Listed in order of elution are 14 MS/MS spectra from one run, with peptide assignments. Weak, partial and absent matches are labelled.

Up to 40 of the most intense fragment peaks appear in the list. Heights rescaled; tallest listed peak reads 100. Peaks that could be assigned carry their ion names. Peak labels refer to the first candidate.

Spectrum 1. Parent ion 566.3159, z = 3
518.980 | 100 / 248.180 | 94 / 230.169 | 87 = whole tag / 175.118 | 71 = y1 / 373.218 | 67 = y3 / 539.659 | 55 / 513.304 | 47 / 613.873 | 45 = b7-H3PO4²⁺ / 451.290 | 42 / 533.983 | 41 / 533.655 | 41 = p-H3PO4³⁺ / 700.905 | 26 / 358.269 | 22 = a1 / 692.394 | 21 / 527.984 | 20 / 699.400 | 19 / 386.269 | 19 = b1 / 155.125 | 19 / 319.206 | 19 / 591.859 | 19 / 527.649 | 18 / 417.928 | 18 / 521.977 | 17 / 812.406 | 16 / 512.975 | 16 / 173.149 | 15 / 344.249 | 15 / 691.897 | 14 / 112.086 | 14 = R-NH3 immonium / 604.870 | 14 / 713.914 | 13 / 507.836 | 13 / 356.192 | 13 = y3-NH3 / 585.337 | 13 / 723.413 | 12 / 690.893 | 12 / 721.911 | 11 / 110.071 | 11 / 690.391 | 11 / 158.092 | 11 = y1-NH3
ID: (+229.16)-RK(+229.16)PAMTT(+79.97)PTR
Probability correct: 85%
Also possible: none

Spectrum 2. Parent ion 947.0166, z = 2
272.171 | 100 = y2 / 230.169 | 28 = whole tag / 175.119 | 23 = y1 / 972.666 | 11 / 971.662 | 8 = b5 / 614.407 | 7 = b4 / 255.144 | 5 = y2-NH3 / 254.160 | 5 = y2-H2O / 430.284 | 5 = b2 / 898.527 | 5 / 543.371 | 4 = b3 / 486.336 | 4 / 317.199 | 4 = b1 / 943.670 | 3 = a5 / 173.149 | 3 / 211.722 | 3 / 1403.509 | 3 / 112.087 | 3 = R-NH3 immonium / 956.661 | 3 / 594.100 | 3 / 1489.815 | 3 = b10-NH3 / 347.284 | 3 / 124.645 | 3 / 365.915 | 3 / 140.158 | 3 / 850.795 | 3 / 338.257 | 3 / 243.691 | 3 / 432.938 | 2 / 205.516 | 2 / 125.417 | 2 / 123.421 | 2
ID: (+229.16)-SILAK(+229.16)PSSS(+79.97)PDPR
Probability correct: 55%
Also possible: (+229.16)-SILAK(+229.16)PS(+79.97)SSPDPR (confidence 25%); (+229.16)-SILAK(+229.16)PSS(+79.97)SPDPR (confidence 20%)
These differ only in where the modification sits.

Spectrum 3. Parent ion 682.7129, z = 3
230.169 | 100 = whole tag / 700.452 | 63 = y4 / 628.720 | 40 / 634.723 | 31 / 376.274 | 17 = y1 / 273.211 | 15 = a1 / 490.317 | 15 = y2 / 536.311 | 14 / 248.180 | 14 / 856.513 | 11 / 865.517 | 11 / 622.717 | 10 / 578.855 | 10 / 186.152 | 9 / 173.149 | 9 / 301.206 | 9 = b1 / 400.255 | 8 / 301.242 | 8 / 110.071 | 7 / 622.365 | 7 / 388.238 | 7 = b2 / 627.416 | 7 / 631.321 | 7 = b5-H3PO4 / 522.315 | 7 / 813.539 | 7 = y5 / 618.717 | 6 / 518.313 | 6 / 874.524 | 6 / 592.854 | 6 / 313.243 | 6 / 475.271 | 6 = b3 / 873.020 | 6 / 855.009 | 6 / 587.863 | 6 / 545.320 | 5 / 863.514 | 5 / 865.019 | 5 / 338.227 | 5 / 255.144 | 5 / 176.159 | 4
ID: (+229.16)-ASSS(+79.97)SM(+15.99)K(+229.16)IPLNK(+229.16)
Probability correct: 50%
Also possible: (+229.16)-ASSSS(+79.97)M(+15.99)K(+229.16)IPLNK(+229.16) (confidence 45%)
These differ only in where the modification sits.

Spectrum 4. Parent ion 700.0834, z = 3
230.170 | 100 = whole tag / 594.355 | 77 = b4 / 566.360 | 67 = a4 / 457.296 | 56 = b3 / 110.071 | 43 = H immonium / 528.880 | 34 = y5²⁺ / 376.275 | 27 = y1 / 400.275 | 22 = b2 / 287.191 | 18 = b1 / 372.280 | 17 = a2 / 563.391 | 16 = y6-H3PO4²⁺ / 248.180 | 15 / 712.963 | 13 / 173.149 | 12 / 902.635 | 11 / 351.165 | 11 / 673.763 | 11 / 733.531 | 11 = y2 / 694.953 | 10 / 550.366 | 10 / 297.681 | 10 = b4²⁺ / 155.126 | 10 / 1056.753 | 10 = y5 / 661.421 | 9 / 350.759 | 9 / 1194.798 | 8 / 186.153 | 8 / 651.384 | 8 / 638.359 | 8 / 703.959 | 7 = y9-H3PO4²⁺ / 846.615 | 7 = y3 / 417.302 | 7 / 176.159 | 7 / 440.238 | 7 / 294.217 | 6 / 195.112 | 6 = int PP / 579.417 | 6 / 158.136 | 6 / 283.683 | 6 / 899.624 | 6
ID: (+229.16)-GLGHPPSS(+79.97)PLLK(+229.16)K(+229.16)
Probability correct: 95%
Also possible: none

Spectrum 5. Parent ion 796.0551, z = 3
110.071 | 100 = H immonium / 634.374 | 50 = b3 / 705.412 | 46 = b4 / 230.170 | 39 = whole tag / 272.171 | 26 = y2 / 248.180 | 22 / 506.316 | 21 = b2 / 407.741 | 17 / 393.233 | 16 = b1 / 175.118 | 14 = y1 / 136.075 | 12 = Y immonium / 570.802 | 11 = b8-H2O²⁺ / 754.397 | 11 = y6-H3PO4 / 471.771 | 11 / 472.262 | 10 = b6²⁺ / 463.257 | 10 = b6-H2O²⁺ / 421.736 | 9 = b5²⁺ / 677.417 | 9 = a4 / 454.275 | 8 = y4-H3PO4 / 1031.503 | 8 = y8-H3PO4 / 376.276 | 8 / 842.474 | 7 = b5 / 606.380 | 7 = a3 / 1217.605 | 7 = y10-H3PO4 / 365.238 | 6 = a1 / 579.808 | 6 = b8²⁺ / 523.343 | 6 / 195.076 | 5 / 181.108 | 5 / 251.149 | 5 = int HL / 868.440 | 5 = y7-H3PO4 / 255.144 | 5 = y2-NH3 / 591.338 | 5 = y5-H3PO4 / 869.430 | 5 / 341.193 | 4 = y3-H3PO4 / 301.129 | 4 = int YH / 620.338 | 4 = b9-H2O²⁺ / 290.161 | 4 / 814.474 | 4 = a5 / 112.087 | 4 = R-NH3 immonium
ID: (+229.16)-YLQAHTQSVYNYHLS(+79.97)PR
Probability correct: 99%
Also possible: none

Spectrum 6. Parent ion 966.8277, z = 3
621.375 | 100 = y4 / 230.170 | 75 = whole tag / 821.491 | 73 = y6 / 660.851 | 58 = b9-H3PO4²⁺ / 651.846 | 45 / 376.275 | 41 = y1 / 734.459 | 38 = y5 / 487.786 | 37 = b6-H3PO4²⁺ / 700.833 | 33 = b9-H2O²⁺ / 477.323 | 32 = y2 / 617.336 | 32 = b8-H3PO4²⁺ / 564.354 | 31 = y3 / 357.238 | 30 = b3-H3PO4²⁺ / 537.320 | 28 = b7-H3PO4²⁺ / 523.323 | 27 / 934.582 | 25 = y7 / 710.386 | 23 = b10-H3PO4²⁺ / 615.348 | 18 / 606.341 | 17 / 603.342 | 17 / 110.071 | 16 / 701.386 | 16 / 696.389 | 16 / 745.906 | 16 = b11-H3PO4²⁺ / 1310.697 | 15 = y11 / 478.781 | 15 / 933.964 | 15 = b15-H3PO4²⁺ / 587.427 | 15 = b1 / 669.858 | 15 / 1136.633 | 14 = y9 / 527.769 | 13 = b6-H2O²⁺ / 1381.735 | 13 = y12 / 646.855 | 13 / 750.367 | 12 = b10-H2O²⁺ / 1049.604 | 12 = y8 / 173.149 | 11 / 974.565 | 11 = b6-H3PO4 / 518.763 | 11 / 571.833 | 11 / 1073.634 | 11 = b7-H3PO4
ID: (+229.16)-K(+229.16)GS(+79.97)SSSVC(+57.02)SVASSSDISLGSTK(+229.16)
Probability correct: 55%
Also possible: (+229.16)-K(+229.16)GSSSS(+79.97)VC(+57.02)SVASSSDISLGSTK(+229.16) (confidence 25%); (+229.16)-K(+229.16)GSSS(+79.97)SVC(+57.02)SVASSSDISLGSTK(+229.16) (confidence 10%); (+229.16)-K(+229.16)GSS(+79.97)SSVC(+57.02)SVASSSDISLGSTK(+229.16) (confidence 10%)
These differ only in where the modification sits.

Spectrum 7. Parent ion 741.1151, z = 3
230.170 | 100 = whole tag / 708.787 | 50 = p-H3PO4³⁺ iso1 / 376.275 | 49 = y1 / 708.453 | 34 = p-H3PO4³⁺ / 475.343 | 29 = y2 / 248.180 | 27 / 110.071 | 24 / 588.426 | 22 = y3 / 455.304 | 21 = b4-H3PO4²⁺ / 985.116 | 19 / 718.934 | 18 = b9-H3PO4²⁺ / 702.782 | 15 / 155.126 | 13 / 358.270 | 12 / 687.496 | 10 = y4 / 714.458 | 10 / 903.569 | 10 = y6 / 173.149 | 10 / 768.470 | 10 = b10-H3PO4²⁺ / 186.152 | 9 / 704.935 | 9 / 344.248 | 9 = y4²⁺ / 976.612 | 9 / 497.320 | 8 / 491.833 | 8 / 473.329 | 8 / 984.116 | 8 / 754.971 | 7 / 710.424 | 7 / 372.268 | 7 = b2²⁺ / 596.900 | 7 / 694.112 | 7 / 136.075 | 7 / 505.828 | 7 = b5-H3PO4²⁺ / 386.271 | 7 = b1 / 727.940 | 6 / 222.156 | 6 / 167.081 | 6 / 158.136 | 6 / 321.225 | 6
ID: (+229.16)-RK(+229.16)PS(+79.97)TPLSEVIVK(+229.16)
Probability correct: 90%
Also possible: (+229.16)-RK(+229.16)PST(+79.97)PLSEVIVK(+229.16) (confidence 5%)
These differ only in where the modification sits.

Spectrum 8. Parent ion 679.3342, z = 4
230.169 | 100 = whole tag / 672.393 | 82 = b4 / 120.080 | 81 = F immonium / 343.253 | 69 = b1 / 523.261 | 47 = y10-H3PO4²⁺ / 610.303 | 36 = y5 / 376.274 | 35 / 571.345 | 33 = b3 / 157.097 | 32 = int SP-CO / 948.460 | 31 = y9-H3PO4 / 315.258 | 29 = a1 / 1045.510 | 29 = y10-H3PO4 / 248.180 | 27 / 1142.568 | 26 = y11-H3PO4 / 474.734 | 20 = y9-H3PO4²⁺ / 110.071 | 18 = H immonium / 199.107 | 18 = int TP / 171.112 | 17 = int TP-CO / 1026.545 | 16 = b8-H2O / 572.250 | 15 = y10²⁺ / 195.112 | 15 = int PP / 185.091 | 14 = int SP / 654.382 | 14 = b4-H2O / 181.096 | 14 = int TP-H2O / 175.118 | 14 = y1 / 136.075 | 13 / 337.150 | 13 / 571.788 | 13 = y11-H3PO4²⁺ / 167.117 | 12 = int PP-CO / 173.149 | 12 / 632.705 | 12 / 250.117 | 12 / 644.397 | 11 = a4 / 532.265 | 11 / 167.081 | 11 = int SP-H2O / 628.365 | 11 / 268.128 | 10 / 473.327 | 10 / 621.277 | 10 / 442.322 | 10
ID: (+229.16)-IPMTPTSSFVSPPPPTAS(+79.97)PHSNR
Probability correct: 80%
Also possible: (+229.16)-IPMTPTSSFVSPPPPT(+79.97)ASPHSNR (confidence 10%)
These differ only in where the modification sits.

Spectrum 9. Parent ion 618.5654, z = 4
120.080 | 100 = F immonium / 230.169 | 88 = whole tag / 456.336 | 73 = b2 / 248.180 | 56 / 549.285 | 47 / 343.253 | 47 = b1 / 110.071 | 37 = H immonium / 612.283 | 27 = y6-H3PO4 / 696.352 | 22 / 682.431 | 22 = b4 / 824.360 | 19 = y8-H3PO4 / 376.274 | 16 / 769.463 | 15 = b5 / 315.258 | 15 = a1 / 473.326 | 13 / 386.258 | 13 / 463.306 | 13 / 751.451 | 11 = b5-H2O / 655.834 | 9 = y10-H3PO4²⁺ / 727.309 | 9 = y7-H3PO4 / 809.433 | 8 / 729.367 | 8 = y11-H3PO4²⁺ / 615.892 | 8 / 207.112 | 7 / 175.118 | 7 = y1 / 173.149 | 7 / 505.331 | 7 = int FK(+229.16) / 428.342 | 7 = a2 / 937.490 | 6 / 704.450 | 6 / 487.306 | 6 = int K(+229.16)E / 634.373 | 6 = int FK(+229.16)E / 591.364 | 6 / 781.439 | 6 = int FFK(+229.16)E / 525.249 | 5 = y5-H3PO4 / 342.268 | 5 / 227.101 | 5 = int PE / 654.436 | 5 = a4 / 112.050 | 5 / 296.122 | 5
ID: (+229.16)-ILPESFFK(+229.16)EPDSGSHS(+79.97)R
Probability correct: 55%
Also possible: (+229.16)-ILPESFFK(+229.16)EPDSGS(+79.97)HSR (confidence 35%); (+229.16)-ILPESFFK(+229.16)EPDS(+79.97)GSHSR (confidence 5%)
These differ only in where the modification sits.

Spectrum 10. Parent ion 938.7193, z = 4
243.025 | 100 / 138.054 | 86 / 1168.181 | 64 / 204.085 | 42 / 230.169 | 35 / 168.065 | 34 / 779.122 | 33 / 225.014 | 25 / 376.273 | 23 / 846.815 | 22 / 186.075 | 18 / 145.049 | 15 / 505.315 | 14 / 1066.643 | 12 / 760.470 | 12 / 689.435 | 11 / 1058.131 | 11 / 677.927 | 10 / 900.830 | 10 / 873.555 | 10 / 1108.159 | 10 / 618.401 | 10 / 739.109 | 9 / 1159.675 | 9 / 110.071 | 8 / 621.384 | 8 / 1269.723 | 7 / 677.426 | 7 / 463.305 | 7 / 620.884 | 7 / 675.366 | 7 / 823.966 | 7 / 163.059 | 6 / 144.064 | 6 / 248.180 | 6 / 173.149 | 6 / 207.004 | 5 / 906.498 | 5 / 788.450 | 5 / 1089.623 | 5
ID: unidentified

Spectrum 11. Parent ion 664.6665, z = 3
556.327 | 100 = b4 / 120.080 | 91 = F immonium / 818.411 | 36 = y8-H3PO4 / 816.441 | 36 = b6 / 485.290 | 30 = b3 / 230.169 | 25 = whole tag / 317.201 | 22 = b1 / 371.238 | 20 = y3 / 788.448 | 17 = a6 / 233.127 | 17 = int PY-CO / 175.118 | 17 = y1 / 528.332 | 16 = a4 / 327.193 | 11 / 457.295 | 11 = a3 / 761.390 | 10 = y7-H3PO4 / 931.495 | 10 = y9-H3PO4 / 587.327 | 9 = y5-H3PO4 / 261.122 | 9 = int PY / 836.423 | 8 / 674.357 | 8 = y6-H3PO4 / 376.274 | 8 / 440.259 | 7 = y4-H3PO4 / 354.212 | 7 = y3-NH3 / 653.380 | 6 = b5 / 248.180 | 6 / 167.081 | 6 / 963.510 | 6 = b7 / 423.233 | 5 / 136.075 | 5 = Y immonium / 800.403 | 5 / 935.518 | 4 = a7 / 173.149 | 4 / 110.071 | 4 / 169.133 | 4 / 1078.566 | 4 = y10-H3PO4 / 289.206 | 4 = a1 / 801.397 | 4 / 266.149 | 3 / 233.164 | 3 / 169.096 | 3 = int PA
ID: (+229.16)-SPAAPYFLGSSFS(+79.97)PVR
Probability correct: 98%
Also possible: none

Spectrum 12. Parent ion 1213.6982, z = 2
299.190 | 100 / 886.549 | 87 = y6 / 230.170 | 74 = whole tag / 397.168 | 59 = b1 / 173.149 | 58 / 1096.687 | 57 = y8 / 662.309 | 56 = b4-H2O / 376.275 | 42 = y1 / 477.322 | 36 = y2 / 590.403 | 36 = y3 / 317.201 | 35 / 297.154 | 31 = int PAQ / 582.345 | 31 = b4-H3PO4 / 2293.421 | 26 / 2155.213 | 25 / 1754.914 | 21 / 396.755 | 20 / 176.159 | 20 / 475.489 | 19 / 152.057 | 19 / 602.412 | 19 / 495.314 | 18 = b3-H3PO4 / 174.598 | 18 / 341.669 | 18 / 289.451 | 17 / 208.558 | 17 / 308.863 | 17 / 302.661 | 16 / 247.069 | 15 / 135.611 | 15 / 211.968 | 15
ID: (+229.16)-S(+79.97)PVSPLAAQGIPLPAQLTK(+229.16)
Probability correct: 90%
Also possible: none

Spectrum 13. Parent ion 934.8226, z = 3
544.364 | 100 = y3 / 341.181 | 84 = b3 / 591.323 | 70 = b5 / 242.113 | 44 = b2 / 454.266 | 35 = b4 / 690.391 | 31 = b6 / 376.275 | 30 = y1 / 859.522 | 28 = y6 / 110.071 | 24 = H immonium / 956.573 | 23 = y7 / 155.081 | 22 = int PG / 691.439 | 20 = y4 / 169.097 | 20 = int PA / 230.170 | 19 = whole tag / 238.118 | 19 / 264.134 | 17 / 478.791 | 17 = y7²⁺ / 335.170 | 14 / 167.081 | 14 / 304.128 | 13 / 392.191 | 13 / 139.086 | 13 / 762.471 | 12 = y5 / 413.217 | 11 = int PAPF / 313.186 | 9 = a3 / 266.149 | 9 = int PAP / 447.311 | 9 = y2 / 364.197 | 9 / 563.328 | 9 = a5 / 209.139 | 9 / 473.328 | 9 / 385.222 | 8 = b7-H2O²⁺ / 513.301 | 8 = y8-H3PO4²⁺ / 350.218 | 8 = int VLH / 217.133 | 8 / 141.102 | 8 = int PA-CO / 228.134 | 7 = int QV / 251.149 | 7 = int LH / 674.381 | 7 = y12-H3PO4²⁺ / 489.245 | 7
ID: (+42.01)-AQVLHVPAPFPGTPGPAS(+79.97)PPAFPAK(+229.16)
Probability correct: 98%
Also possible: none

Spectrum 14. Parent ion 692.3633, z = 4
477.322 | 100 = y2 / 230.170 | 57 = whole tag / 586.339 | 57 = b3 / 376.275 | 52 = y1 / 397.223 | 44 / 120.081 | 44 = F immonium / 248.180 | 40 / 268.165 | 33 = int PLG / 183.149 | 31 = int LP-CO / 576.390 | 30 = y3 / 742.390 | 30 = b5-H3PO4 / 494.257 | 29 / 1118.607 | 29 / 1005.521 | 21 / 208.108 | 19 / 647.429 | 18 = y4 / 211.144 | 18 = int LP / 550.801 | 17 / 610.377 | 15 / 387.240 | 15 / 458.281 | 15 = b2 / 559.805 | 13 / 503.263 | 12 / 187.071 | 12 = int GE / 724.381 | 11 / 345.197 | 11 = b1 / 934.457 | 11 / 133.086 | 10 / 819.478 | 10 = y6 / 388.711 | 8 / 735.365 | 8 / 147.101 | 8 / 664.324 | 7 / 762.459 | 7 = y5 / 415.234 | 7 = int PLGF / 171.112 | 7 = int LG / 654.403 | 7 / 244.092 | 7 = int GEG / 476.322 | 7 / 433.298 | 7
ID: (+229.16)-DLQSS(+79.97)PPSLPLGFLGEGDAVTK(+229.16)
Probability correct: 75%
Also possible: (+229.16)-DLQS(+79.97)SPPSLPLGFLGEGDAVTK(+229.16) (confidence 20%)
These differ only in where the modification sits.

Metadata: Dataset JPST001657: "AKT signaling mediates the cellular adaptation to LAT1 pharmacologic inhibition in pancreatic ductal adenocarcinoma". Sample origin: Homo sapiens. Enzymatic digestion was performed using trypsin. The experiment used Q Exactive as its mass spectrometer.